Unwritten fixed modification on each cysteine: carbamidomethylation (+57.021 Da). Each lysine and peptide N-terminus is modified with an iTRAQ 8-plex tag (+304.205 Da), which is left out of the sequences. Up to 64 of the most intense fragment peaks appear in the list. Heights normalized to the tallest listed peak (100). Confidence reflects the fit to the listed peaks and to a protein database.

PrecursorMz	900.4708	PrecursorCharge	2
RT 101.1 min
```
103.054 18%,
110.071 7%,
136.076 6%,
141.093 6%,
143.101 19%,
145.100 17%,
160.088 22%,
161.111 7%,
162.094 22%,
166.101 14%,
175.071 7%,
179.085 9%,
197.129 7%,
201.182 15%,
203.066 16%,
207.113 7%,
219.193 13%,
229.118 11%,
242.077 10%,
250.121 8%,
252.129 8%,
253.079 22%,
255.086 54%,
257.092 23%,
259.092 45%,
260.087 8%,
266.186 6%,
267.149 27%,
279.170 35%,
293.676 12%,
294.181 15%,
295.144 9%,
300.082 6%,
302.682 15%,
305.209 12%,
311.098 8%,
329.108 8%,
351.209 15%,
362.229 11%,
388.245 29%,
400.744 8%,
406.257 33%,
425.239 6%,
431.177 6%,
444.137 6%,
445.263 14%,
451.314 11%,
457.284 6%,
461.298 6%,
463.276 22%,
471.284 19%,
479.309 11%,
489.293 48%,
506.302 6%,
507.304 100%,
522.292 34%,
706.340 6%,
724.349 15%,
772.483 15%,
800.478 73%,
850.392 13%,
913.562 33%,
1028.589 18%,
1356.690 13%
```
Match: TTPPVLDSDGSFFL
Conf.: good, 90%
Mods: only the fixed ones | Molecular formula: C76[13C]7H126N17[15N]O26 | Error: -1.4 ppm | Share of listed intensity explained: 42% | Cleavages seen: 6 of 13 | Specificity: one end was not made by the enzyme
Ions assigned:
```
103.054 18% "n/a",
110.071 7% "n/a",
136.076 6% "n/a",
141.093 6% "n/a",
143.101 19% "n/a",
145.100 17% "n/a",
160.088 22% "n/a",
161.111 7% "n/a",
162.094 22% "n/a",
166.101 14% "n/a",
175.071 7% "n/a",
179.085 9% "n/a",
197.129 7% "n/a",
201.182 15% "n/a",
203.066 16% "n/a",
207.113 7% "n/a",
219.193 13% "n/a",
229.118 11% "n/a",
242.077 10% "internal SDG-H2O",
250.121 8% "n/a",
252.129 8% "n/a",
253.079 22% "n/a",
255.086 54% "n/a",
257.092 23% "n/a",
259.092 45% "n/a",
260.087 8% "internal SDG",
266.186 6% "n/a",
267.149 27% "n/a",
279.170 35% "y2",
293.676 12% "n/a",
294.181 15% "internal PPV",
295.144 9% "n/a",
300.082 6% "n/a",
302.682 15% "n/a",
305.209 12% "intact tag",
311.098 8% "n/a",
329.108 8% "n/a",
351.209 15% "n/a",
362.229 11% "n/a",
388.245 29% "n/a",
400.744 8% "n/a",
406.257 33% "b1",
425.239 6% "internal PVLD",
431.177 6% "internal LDSD",
444.137 6% "n/a",
445.263 14% "n/a",
451.314 11% "n/a",
457.284 6% "n/a",
461.298 6% "n/a",
463.276 22% "n/a",
471.284 19% "n/a",
479.309 11% "a2",
489.293 48% "b2-H2O",
506.302 6% "n/a",
507.304 100% "b2",
522.292 34% "internal PPVLD",
706.340 6% "n/a",
724.349 15% "n/a",
772.483 15% "a5",
800.478 73% "b5",
850.392 13% "n/a",
913.562 33% "b6",
1028.589 18% "b7",
1356.690 13% "b11-H2O"
```

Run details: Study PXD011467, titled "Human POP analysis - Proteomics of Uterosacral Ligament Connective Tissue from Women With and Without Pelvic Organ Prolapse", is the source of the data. The biological material was derived from Homo sapiens. The sample: material: uterosacral ligament connective tissue. Digestion enzyme: trypsin. Mass spectrometer used: Q Exactive.